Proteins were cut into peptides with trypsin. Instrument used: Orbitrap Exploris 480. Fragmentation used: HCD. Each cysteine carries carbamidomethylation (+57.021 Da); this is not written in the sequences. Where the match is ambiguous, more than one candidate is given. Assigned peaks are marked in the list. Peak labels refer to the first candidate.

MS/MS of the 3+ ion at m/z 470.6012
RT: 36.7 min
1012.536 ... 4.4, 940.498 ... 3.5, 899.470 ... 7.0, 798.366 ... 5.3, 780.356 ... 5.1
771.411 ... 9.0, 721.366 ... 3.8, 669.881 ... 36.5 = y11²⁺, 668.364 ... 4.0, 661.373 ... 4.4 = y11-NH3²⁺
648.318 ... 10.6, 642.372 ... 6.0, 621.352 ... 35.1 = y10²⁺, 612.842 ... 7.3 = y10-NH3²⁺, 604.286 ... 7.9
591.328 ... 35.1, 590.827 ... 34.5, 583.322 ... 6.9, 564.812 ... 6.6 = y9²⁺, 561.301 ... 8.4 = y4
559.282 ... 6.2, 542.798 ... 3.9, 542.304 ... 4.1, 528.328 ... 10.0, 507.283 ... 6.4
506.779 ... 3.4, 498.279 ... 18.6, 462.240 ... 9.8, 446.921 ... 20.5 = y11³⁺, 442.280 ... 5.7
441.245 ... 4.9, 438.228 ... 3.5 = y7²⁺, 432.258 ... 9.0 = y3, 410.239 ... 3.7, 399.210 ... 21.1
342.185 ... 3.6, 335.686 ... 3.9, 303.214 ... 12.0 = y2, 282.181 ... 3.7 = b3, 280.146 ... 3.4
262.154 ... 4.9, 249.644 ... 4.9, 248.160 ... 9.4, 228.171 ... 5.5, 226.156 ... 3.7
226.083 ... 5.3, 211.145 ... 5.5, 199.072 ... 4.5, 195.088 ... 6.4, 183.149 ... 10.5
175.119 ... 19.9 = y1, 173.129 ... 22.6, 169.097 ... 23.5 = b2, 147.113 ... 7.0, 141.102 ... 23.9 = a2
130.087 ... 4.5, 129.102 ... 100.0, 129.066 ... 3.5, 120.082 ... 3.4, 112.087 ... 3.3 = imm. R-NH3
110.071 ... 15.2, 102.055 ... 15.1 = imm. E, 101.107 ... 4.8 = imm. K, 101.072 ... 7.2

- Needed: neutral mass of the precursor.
  The expression (m/z − 1.00728) × 3 evaluates to 1408.782 Da.

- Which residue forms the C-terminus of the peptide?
  R (arginine).

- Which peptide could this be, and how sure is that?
  APLRPLNSEEKR - 98%